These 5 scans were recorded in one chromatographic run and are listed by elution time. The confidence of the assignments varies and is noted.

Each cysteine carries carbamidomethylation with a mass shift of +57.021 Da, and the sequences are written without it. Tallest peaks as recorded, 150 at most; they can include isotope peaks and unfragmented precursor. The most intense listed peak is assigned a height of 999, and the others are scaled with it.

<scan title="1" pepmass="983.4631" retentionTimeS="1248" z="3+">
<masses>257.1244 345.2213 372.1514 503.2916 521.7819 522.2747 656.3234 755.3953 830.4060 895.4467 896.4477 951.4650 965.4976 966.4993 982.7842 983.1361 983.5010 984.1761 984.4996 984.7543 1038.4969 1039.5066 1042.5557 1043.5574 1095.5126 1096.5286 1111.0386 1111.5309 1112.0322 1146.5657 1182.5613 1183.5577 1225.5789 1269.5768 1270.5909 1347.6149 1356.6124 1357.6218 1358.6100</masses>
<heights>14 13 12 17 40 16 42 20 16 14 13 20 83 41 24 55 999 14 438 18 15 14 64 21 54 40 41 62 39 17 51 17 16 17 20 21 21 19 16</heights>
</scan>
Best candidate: KKQQSQSIENSGSSTSSSGSGGGNYGTLGR isolated at M+2
Reliability: 0.40
Also possible: KKQQSQSIEN[+0.9840]SGSSTSSSGSGGGNYGTLGR isolated at M+1 0.30; KKQQSQ[+0.9840]SIENSGSSTSSSGSGGGNYGTLGR isolated at M+1 0.05; KKQQ[+0.9840]SQSIENSGSSTSSSGSGGGNYGTLGR isolated at M+1 0.05
The extra dalton could be deamidation or an isotope peak.
Assigned peaks for the first candidate: 345.2213 [y3], 503.2916 [y5], 830.4060 [b16-H2O(2+)], 951.4650 [y10], 1038.4969 [y11], 1039.5066 [y11 isotope], 1095.5126 [y12], 1182.5613 [y13], 1183.5577 [y13 isotope], 1269.5768 [y14], 1270.5909 [y14 isotope], 1356.6124 [y15], 1357.6218 [y15 isotope]

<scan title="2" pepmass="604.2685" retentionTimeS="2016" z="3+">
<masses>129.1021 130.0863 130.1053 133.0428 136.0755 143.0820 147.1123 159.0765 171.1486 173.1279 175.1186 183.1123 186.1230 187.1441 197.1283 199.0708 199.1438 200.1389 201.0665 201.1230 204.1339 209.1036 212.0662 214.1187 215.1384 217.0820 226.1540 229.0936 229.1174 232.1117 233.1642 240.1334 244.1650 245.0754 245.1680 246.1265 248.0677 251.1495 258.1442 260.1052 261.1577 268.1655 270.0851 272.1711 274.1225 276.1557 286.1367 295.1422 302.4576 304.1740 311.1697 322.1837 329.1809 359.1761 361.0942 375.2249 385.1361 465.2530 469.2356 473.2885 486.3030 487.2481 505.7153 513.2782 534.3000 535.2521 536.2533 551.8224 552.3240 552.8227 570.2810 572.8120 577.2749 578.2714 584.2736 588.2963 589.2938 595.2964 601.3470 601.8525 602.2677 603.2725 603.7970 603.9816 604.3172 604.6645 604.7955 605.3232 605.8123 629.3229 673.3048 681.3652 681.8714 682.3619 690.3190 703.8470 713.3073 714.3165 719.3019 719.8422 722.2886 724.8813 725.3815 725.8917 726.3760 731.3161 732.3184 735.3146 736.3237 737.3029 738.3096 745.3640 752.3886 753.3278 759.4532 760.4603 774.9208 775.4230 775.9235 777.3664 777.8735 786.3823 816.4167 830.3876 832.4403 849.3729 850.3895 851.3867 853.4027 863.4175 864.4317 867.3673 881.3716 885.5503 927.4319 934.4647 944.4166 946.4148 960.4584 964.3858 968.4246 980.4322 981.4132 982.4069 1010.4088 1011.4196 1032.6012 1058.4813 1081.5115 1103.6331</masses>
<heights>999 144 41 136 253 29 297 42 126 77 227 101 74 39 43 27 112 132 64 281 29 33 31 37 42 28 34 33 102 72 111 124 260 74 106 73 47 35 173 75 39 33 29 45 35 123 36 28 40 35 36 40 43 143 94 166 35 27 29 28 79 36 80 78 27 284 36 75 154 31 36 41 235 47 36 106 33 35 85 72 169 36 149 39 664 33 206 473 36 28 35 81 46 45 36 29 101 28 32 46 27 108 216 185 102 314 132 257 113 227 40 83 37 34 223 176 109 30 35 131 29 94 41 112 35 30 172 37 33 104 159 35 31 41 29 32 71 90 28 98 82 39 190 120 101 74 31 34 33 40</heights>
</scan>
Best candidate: AKESADEVNNW[+31.9898]CVEK
Reliability: 0.90
Molecular formula: C74H115N21O30S
Assigned peaks: 129.1021 [y1-H2O], 130.0863 [y1-NH3], 130.1053 [y1-H2O isotope], 133.0428 [imm(C(cam))], 147.1123 [y1], 183.1123 [b2-NH3], 200.1389 [b2], 258.1442 [y2-H2O], 276.1557 [y2], 311.1697 [b3-H2O], 329.1809 [b3], 375.2249 [y3], 469.2356 [b5-H2O], 487.2481 [b5], 535.2521 [y4], 536.2533 [y4 isotope], 584.2736 [b6-H2O], 602.2677 [b6], 603.2725 [b6 isotope], 713.3073 [b7-H2O], 714.3165 [b7-H2O isotope], 731.3161 [b7], 732.3184 [b7 isotope], 735.3146 [y5-H2O], 736.3237 [y5-H2O isotope], 753.3278 [y5], 830.3876 [b8], 867.3673 [y6], 944.4166 [b9], 964.3858 [y7-NH3], 981.4132 [y7], 1058.4813 [b10]

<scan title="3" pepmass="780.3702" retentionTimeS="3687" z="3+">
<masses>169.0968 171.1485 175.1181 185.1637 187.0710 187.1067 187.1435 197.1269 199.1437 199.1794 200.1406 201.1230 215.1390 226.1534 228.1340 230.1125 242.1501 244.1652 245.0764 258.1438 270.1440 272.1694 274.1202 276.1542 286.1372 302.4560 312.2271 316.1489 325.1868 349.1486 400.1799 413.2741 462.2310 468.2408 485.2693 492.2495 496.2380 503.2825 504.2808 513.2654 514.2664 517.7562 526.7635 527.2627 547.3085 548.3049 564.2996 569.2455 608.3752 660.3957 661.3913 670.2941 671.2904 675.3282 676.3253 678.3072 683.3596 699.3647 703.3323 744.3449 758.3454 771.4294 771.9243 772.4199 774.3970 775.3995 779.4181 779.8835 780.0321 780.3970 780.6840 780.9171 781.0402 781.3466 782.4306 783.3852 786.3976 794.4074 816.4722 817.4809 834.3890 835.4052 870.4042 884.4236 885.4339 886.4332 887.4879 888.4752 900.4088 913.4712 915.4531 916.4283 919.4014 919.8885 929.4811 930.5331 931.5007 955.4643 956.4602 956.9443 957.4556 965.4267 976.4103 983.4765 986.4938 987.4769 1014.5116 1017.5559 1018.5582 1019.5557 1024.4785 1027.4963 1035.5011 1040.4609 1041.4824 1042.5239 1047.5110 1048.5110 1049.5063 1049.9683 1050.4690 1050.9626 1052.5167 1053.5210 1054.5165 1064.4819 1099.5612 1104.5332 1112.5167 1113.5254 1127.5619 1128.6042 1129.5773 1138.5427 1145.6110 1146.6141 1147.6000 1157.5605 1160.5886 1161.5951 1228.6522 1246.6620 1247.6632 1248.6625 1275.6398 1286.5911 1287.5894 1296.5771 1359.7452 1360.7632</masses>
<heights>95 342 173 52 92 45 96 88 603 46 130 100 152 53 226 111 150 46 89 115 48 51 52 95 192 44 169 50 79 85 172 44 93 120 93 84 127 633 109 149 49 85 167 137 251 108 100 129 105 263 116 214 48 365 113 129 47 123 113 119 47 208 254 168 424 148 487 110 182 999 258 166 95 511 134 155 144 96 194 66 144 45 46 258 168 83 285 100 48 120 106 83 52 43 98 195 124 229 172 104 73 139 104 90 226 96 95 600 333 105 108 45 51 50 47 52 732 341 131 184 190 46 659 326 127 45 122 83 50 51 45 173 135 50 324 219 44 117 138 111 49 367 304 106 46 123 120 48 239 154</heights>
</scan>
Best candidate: SSPKPVSVMEDEPATLTCSFR isolated at M+1
Reliability: 0.99
Molecular formula: C99H160N26O35S2 | Protein match: Uncharacterized protein (100118818, A0A7M7G3J6) | Residues: 419-439 | Protein's organism: Nasonia vitripennis
Assigned peaks: 175.1181 [y1], 517.7562 [y9-H2O(2+)], 526.7635 [y9(2+)], 527.2627 [y9(2+) isotope], 569.2455 [y4], 670.2941 [y5], 683.3596 [b7], 780.0321 [prec(3+)], 782.4306 [b8], 783.3852 [y6], 884.4236 [y7], 885.4339 [y7 isotope], 886.4332 [y7 2nd isotope], 913.4712 [b9], 955.4643 [y8], 956.4602 [y8 isotope], 956.9443 [b18-NH3(2+)], 957.4556 [y8 2nd isotope], 1035.5011 [y9-NH3], 1042.5239 [b10], 1052.5167 [y9], 1053.5210 [y9 isotope], 1054.5165 [y9 2nd isotope], 1157.5605 [b11], 1286.5911 [b12], 1287.5894 [b12 isotope], 1296.5771 [y11]

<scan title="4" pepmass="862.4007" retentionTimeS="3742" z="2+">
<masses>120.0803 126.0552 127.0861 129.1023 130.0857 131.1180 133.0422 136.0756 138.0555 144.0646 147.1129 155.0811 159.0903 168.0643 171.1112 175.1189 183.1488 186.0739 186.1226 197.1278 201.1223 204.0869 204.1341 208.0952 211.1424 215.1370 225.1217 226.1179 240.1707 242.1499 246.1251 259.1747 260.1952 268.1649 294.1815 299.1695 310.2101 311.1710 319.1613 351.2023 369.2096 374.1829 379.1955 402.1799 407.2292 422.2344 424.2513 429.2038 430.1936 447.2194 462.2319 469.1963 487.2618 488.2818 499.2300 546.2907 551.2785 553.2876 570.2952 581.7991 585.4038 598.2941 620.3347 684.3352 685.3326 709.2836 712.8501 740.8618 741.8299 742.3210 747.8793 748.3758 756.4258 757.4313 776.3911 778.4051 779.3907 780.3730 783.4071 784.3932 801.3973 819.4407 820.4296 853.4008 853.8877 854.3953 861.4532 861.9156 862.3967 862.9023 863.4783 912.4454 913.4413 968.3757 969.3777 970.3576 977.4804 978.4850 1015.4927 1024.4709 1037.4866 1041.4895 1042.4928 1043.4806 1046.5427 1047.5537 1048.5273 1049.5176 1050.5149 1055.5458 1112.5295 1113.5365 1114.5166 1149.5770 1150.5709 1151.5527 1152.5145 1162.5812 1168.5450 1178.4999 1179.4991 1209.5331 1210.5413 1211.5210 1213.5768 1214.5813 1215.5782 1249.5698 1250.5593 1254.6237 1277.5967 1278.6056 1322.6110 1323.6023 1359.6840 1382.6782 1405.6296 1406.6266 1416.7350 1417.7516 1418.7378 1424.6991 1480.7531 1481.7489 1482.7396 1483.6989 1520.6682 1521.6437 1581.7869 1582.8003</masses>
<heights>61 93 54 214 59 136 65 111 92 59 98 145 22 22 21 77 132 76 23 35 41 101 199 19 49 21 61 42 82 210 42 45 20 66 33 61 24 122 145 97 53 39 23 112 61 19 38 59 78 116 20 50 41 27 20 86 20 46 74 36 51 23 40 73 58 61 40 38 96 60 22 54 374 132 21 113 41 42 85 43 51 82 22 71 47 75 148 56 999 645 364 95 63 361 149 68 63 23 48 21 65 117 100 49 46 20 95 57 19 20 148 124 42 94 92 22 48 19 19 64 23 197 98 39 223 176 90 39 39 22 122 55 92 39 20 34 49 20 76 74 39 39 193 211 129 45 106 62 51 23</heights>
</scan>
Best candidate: AGLCIGDSGDPLVQDGK, carrying a sodium ion in place of a proton (+21.982 Da) at an undetermined site
Reliability: 0.90
Protein match: Peptidase S1 domain-containing protein (100114610, A0A7M7IQW6) | Residues: 213-229 | Protein's organism: Nasonia vitripennis
Assigned peaks: 129.1023 [y1-H2O], 130.0857 [y1-NH3], 133.0422 [imm(C(cam))], 147.1129 [y1], 186.1226 [y2-H2O], 204.1341 [y2], 242.1499 [b3], 310.2101 [int PLV], 319.1613 [y3], 374.1829 [a4], 402.1799 [b4], 429.2038 [y4-H2O], 430.1936 [y4-NH3], 447.2194 [y4], 546.2907 [y5], 741.8299 [y14(2+)], 756.4258 [y7], 757.4313 [y7 isotope], 853.4008 [prec-H2O(2+)], 853.8877 [prec-NH3(2+)], 854.3953 [prec-NH3(2+) isotope], 862.3967 [prec(2+)], 862.9023 [prec(2+) isotope], 968.3757 [b10], 969.3777 [b10 isotope], 1152.5145 [y11], 1178.4999 [b12], 1179.4991 [b12 isotope], 1209.5331 [y12], 1210.5413 [y12 isotope], 1322.6110 [y13], 1405.6296 [b14], 1406.6266 [b14 isotope], 1520.6682 [b15]

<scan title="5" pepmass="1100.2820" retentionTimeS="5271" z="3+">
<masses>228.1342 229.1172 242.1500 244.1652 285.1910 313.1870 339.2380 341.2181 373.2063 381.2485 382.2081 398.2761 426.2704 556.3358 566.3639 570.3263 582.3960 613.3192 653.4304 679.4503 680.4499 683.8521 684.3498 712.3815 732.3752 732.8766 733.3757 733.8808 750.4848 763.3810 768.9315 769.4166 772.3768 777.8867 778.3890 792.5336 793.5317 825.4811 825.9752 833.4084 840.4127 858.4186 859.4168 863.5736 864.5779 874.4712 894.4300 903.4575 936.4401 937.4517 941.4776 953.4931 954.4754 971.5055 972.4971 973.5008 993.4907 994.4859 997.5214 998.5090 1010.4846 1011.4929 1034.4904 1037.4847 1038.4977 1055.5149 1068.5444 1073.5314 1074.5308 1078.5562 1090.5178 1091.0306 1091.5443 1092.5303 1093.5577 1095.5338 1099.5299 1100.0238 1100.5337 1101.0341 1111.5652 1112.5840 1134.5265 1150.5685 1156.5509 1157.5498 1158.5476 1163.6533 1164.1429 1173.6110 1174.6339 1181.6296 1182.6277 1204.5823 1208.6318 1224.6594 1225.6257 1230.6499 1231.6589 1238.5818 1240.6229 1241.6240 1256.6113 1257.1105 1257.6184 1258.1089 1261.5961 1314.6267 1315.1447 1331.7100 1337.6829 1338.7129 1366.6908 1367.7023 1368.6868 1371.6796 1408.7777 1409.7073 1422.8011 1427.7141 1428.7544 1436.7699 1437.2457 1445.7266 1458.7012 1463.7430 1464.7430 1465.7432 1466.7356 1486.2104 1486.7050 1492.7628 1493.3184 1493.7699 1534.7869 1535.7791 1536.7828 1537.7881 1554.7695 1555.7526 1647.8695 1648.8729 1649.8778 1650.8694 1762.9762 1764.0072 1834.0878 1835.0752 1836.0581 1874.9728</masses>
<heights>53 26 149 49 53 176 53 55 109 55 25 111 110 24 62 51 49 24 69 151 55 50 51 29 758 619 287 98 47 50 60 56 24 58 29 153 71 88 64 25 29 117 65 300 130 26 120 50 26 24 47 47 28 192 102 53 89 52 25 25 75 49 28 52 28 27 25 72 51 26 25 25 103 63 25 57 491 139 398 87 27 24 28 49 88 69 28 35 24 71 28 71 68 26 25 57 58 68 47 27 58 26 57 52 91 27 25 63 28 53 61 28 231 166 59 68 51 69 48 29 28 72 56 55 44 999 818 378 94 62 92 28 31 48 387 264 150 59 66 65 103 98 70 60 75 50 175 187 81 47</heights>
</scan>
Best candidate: AGLALSTDELPIKINLIAPPLYVMTTSTPEK isolated at M+2
Reliability: 0.99
Molecular formula: C150H250N34O46S | Protein match: Eukaryotic translation initiation factor 2 subunit 1 (100119627, A0A7M7G423) | Residues: 213-243 | Protein's organism: Nasonia vitripennis
Assigned peaks: 228.1342 [int IN], 229.1172 [y4-NH3(2+)], 242.1500 [b3], 285.1910 [a4], 313.1870 [b4], 339.2380 [int PIK], 341.2181 [int INL], 373.2063 [y3], 398.2761 [a5], 426.2704 [b5], 566.3639 [int PIKIN], 570.3263 [int PPLYV], 679.4503 [int PIKINL], 680.4499 [int PIKINL isotope], 683.8521 [y12(2+)], 684.3498 [y12(2+) isotope], 732.3752 [y13(2+)], 732.8766 [y13(2+) isotope], 733.3757 [y13(2+) 2nd isotope], 733.8808 [y13(2+) 3rd isotope], 763.3810 [y7], 768.9315 [b15(2+)], 825.4811 [b16(2+)], 825.9752 [b16(2+) isotope], 840.4127 [b9-H2O], 858.4186 [b9], 859.4168 [b9 isotope], 894.4300 [y8], 953.4931 [b10-H2O], 971.5055 [b10], 993.4907 [y9], 994.4859 [y9 isotope], 1068.5444 [b11], 1156.5509 [y10], 1157.5498 [y10 isotope], 1158.5476 [y10 2nd isotope], 1163.6533 [y21(2+)], 1181.6296 [b12], 1182.6277 [b12 isotope], 1366.6908 [y12], 1367.7023 [y12 isotope], 1422.8011 [b14], 1445.7266 [y13-H2O], 1463.7430 [y13], 1464.7430 [y13 isotope], 1465.7432 [y13 2nd isotope], 1466.7356 [y13 3rd isotope], 1534.7869 [y14], 1535.7791 [y14 isotope], 1536.7828 [y14 2nd isotope], 1537.7881 [y14 3rd isotope], 1647.8695 [y15], 1648.8729 [y15 isotope], 1649.8778 [y15 2nd isotope], 1650.8694 [y15 3rd isotope], 1834.0878 [b18], 1874.9728 [y17]

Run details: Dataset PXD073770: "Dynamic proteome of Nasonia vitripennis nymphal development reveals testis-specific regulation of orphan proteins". Biological source: Nasonia vitripennis. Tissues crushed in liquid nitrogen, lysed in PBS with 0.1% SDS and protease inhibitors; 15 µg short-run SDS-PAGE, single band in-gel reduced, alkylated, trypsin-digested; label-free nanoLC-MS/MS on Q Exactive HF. For digestion, trypsin was used. For these measurements the instrument was Q Exactive HF.